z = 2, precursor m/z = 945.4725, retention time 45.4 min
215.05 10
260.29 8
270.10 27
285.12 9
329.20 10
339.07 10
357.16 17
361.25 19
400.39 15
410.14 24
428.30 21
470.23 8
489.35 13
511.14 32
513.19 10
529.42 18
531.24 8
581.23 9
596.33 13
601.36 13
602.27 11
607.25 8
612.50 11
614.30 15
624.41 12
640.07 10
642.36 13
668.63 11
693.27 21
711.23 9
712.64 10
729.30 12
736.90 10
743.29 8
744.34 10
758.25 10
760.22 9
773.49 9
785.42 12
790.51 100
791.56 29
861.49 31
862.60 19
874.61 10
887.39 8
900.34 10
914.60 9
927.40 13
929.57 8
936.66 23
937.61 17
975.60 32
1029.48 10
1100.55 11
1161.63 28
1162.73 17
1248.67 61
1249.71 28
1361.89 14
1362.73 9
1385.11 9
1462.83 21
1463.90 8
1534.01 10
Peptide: PGDSATLSWNAPGFQTIK
Confidence in the match: almost certain, 99%
Other candidates: -
Modified residues: none | Elemental formula: C85H128N22O27 | Mass error: -0.8 ppm | Explained intensity: 66% | Bond coverage: 12 of 17 | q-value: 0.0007 | Protein: Uncharacterized protein Ccel_3195 (Ccel_3195, B8I0F9) | Protein positions: 211-228 | Observed mass: 1888.930 Da | Stretches of unproven order: P1-D3, P12-F14, I17-K18
What each peak is: 260.29 y2 | 361.25 y3 | 489.35 y4 | 790.51 y7 | 861.49 y8 | 975.60 y9 | 1161.63 y10 | 1248.67 y11 | 1361.89 y12 | 1462.83 y13 | 270.10 b3 | 357.16 b4 | 428.30 b5 | 642.36 b7 | 729.30 b8 | 1029.48 b10 | 1100.55 b11 | 773.49 y7-NH3 | 339.07 b4-H2O | 410.14 b5-H2O | 511.14 b6-H2O | 624.41 b7-H2O | 329.20 a4 | 614.30 a7 | 936.66 precursor-H2O^2+ | 791.56 y7 isotope | 862.60 y8 isotope | 1162.73 y10 isotope | 1249.71 y11 isotope | 1362.73 y12 isotope | 1463.90 y13 isotope

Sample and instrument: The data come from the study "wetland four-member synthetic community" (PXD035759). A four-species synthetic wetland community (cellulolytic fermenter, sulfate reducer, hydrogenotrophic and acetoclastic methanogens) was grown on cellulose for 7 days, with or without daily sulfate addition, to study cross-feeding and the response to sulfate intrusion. Sample details: organism: Ruminiclostridium cellulolyticum + Desulfovibrio vulgaris + Methanospirillum hungatei + Methanosaeta concilii; strain: H10 + Hildenborough + JF-1 + GP6; material: cells (quad-culture cell pellet); medium: modified VM medium with 10 g/L cellulose. The sample was digested using trypsin. Recorded with HCD fragmentation (instrument: LTQ Orbitrap Elite). Fragments were measured at unit resolution, so match them within 0.5 m/z.